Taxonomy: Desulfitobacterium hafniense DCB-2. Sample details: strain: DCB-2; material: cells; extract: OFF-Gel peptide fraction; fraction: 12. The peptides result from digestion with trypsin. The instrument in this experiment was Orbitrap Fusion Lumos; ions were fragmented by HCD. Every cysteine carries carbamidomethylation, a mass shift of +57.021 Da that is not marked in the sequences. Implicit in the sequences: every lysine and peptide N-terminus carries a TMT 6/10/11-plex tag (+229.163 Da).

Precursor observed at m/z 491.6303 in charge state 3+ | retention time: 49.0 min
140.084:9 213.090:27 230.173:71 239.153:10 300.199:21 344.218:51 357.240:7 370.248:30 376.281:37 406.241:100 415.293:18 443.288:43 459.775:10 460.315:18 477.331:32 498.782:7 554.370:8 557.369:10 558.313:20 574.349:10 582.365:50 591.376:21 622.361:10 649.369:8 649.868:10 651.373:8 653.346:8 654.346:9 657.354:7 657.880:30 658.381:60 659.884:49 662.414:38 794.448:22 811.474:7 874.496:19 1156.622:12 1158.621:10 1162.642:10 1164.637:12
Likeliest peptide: NVRPDANTK
Certainty: confident, 99%
Mods: only the fixed ones
Formula: C57[13C]8H111N17[15N]2O19
Precursor error: +12.1 ppm
Matched intensity: 61%
Bonds covered: 7 of 8
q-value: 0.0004
From protein: Translation initiation factor IF-2 (infB, Q24UI6)
Species: Desulfitobacterium hafniense
Cleavage: one end was not made by the enzyme
Order not fixed by the main ion series: P4-D5
Assignments: {"406.241": "b5^2+", "230.173": "cleaved tag", "344.218": "b1", "582.365": "b3-17", "443.288": "b2", "662.414": "y4", "376.281": "y1", "477.331": "y2", "213.090": "int(PD)", "794.448": "b5-17", "591.376": "y3", "300.199": "b3^2+", "874.496": "y6", "415.293": "a2", "574.349": "y3-17", "498.782": "b7^2+", "811.474": "b5"}